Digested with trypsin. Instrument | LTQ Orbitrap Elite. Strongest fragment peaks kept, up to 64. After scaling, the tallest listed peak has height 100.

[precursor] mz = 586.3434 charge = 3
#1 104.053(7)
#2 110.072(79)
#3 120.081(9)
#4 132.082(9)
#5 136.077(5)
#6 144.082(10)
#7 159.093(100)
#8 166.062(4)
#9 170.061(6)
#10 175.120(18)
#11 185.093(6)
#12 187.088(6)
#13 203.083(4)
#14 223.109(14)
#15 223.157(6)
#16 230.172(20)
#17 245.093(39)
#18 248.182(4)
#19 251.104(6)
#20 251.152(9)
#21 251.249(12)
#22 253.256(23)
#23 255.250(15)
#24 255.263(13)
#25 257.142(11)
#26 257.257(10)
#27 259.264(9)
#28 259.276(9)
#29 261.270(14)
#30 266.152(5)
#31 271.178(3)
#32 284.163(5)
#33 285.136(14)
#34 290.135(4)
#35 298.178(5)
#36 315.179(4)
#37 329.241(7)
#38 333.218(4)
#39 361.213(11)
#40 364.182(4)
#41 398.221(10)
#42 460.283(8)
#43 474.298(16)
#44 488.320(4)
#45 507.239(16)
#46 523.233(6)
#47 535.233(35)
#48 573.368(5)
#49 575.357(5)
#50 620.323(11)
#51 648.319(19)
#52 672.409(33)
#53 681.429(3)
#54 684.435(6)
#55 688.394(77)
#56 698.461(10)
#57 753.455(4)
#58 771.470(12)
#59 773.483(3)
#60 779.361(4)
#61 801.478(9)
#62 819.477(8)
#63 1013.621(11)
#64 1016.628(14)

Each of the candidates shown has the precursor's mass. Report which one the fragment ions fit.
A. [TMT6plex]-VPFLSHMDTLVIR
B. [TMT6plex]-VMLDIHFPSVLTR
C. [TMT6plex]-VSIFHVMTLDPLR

B, [TMT6plex]-VMLDIHFPSVLTR. Matching b and y ions: 4 for A, 10 for B and 2 for C.

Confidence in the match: 99%
Fragment matches:
  110.072 imm(H)
  688.394 b4
  672.409 y6
  230.172 cleaved tag
  175.120 y1
  398.221 internal IHF
  801.478 b5
  120.081 imm(F)
  460.283 b2
  819.477 y7
  329.241 b1
  104.053 imm(M)
  284.163 internal PSV
  266.152 internal PSV-H2O
  573.368 b3
  575.357 y5
  488.320 y4
  773.483 a5